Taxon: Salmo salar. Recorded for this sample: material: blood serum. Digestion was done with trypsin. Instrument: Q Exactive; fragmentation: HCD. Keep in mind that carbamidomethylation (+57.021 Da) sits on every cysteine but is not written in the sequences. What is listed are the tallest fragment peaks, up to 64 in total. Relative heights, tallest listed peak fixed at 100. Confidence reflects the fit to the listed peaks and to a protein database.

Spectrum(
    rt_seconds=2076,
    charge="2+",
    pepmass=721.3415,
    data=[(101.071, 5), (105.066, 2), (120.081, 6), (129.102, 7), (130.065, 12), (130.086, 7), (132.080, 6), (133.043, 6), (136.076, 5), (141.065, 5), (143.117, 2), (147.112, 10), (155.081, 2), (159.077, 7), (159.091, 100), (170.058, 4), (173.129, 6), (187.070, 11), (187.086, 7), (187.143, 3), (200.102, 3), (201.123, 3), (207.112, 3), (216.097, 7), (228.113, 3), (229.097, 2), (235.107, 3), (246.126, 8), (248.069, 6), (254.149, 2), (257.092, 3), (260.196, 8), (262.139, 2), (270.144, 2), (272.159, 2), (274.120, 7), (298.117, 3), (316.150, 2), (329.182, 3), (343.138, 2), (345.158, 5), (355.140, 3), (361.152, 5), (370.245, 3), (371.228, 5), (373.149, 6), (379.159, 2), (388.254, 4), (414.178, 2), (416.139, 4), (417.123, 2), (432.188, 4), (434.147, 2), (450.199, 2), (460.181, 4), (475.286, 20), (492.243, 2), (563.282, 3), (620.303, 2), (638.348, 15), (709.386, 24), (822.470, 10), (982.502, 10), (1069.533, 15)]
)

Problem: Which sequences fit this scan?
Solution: GEWSCIAYSQLK
Confidence: 0.99

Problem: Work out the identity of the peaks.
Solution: {"y1+": 147.11, "y2+": 260.20, "y3+": 388.25, "y4+": 475.29, "y5+": 638.35, "y6+": 709.39, "y7+": 822.47, "y8+": 982.50, "y9+": 1069.53, "b2+": 187.07, "b3+": 373.15, "b4+": 460.18, "y1-H2O+": 129.10, "y1-NH3+": 130.09, "y3-H2O+": 370.25, "y3-NH3+": 371.23, "b3-H2O+": 355.14, "a2+": 159.08, "a3+": 345.16, "a4+": 432.19, "int(AY-CO)": 207.11, "int(SQ)": 216.10, "int(AY)": 235.11, "int(SC)": 248.07, "int(WS)": 274.12, "int(SQL)": 329.18, "int(SCI)": 361.15, "int(YSQ)": 379.16, "int(WSC-H2O)": 416.14, "int(WSC)": 434.15, "int(AYSQ)": 450.20, "int(YSQL)": 492.24, "immonium Q": 101.07, "immonium C(cam)": 133.04, "immonium Y": 136.08, "immonium W": 159.09}

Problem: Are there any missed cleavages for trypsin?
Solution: The peptide contains none.